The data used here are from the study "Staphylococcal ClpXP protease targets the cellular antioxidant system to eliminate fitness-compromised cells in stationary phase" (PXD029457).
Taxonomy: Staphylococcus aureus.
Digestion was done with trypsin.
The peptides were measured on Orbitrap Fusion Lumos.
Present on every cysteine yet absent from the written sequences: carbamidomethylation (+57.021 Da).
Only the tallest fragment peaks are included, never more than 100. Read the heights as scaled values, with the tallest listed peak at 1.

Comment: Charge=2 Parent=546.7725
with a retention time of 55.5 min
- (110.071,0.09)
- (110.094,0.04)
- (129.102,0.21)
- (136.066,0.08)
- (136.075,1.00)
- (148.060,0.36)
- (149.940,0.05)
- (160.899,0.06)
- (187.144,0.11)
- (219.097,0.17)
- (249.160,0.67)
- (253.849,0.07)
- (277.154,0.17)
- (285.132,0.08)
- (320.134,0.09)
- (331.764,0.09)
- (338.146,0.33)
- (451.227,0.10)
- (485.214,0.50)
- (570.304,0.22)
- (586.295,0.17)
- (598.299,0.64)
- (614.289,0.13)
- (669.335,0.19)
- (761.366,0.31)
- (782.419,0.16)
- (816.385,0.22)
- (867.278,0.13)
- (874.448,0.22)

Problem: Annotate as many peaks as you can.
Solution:
y1	148.060
y2	219.097
y7	816.385
b2	277.154
b5	614.289
b6	761.366
b7	874.448
y5-H2O	598.299
a2	249.160
a5	586.295
internal HF	285.132
internal AEH-H2O	320.134
internal AEH	338.146
internal LAEH	451.227
internal AEHF	485.214
Imm-H	110.071
Imm-Y	136.075

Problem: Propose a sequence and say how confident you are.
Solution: {"YLAEHFLAE": 0.99}

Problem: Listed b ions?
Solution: b2, b5, b6 and b7.